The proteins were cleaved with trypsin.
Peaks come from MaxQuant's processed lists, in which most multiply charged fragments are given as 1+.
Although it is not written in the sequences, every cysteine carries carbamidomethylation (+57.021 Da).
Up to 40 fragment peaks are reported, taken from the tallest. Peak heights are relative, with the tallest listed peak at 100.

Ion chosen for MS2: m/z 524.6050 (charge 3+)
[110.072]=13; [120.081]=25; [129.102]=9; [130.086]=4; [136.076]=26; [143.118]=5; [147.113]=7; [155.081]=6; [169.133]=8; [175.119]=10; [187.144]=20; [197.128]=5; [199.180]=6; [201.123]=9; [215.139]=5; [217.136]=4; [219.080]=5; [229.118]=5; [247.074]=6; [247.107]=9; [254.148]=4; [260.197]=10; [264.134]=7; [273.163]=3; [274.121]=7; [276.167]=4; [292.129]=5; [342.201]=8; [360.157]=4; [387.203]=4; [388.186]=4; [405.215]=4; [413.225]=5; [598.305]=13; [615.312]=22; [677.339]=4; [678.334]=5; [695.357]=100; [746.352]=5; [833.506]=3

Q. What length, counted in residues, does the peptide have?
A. 13 residues.

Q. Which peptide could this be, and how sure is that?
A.
- QYLLDMIPGQHTR 99%

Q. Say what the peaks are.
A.
* 175.119 = y1
* 276.167 = y2
* 413.225 = y3
* 598.305 = y5
* 695.357 = y6
* 292.129 = b2
* 405.215 = b3
* 678.334 = y6-NH3
* 274.121 = b2-H2O
* 387.203 = b3-H2O
* 388.186 = b3-NH3
* 615.312 = b5-H2O
* 746.352 = b6-H2O
* 264.134 = a2
* 155.081 = internal PG
* 201.123 = internal LD-CO
* 219.080 = internal DM-CO
* 229.118 = internal LD
* 247.074 = internal DM
* 342.201 = internal LLD
* 360.157 = internal LDM
* 110.072 = imm(H)
* 136.076 = imm(Y)

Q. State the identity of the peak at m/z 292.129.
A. What appears at m/z 292.129 is b2, namely the first 2 residues (QY), charge 1+.

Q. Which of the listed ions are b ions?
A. b2 and b3.

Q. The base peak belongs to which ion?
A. m/z 695.357 is y6: the last 6 residues (PGQHTR), charge 1+.